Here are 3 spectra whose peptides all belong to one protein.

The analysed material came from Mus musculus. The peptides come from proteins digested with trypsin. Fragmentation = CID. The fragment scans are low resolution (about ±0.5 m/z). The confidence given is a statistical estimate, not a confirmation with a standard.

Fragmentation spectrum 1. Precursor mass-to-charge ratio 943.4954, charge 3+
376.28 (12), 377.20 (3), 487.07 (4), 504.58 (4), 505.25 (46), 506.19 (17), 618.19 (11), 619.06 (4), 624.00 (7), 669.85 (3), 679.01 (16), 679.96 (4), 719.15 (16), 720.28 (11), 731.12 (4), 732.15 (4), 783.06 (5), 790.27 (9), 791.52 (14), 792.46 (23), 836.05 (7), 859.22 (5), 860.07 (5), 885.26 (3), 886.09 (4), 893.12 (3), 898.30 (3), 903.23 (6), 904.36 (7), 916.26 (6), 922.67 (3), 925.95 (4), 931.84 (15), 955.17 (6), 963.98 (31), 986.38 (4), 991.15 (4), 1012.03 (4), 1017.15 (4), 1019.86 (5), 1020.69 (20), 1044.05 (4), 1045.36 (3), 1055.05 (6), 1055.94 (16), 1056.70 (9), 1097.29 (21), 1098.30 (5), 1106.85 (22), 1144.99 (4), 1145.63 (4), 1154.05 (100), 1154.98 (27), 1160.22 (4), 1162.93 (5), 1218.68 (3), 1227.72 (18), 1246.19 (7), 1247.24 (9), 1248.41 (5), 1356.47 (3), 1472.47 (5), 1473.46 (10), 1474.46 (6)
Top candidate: (tmt)-EQMIQGQDSPEPDQLLATLEK(tmt) 0.99
Annotated peaks:
376.28: y1+
505.25: y2+
719.15: y4+
790.27: y5+
1356.47: y10+
679.01: y10++
791.52: y12++
731.12: b4+
859.22: b5+
916.26: b6+
1472.47: b11+
1019.86: b16++
1055.94: b17++
618.19: y3+ or b3+
1154.05: b19-H2O++ or b19-NH3++
377.20: y1+ isotope
506.19: y2+ isotope

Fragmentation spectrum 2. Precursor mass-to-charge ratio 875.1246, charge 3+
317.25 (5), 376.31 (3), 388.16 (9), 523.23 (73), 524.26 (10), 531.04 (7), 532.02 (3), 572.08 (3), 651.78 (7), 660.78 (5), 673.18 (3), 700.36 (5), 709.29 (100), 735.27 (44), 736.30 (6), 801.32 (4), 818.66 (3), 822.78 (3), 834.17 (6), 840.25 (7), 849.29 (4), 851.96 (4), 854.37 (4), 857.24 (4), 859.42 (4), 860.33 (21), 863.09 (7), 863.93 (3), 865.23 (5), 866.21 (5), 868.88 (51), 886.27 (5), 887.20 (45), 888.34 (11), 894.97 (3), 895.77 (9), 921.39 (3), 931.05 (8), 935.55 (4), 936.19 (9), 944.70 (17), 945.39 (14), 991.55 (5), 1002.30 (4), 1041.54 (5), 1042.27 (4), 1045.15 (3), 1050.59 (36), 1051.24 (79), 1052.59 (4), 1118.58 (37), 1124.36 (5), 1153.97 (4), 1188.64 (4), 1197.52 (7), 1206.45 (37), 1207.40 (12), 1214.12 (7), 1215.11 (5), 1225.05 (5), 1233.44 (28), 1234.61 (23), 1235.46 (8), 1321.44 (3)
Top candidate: (tmt)-SAPSSLDSATRDPSTSVPDFK(tmt) 0.99
Annotated peaks:
376.31: y1+
523.23: y2+
735.27: y4+
921.39: y6+
1206.45: y9+
1321.44: y10+
868.88: y14++
1118.58: y19++
1153.97: y20++
317.25: b1+
388.16: b2+
572.08: b4+
887.20: b7+
651.78: b11++
709.29: b12++
801.32: b14++
851.96: b15++
895.77: b16++
944.70: b17++
1051.24: b19++
1124.36: b20++
860.33: y14-NH3++ or y14-H2O++
936.19: b17-H2O++ or b17-NH3++
524.26: y2+ isotope
736.30: y4+ isotope
888.34: b7+ isotope
1207.40: y9+ isotope

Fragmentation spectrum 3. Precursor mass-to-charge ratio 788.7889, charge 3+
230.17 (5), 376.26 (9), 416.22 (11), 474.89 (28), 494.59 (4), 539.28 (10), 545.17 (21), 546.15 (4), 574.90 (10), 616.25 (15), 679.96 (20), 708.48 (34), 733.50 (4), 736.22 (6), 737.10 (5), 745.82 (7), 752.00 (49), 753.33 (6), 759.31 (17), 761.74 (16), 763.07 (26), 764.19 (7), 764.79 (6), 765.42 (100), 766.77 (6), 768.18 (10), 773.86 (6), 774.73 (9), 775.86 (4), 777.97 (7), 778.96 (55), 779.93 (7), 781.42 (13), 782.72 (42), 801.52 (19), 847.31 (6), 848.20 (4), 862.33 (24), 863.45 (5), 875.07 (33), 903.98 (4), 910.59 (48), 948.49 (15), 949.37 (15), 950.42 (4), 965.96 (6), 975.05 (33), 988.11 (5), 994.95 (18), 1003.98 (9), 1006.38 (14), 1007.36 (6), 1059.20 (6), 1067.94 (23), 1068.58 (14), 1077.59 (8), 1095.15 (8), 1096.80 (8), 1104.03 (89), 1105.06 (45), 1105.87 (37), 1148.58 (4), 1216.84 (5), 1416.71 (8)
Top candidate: (tmt)-WEAFVSGPLAETNK(tmt)K(tmt) 0.99
Annotated peaks:
376.26: y1+
733.50: y2+
948.49: y4+
474.89: y4++
1077.59: y5+
539.28: y5++
1148.58: y6+
574.90: y6++
679.96: y8++
708.48: y9++
752.00: y10++
801.52: y11++
875.07: y12++
910.59: y13++
975.05: y14++
416.22: b1+
545.17: b2+
616.25: b3+
862.33: b5+
949.37: b6+
1006.38: b7+
1416.71: b11+
759.31: b12++
994.95: b14++
965.96: y14-H2O++
494.59: b7-H2O++
782.72: precursor-H2O+++
546.15: b2+ isotope
863.45: b5+ isotope
950.42: b6+ isotope
1007.36: b7+ isotope

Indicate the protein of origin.
Serine/threonine-protein phosphatase 6 regulatory subunit 1 (Ppp6r1, Q7TSI3).

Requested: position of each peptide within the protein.
EQMIQGQDSPEPDQLLATLEK (224-244), WEAFVSGPLAETNKK (502-516), SAPSSLDSATRDPSTSVPDFK (793-813).

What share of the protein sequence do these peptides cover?
57 of its 856 residues (7%).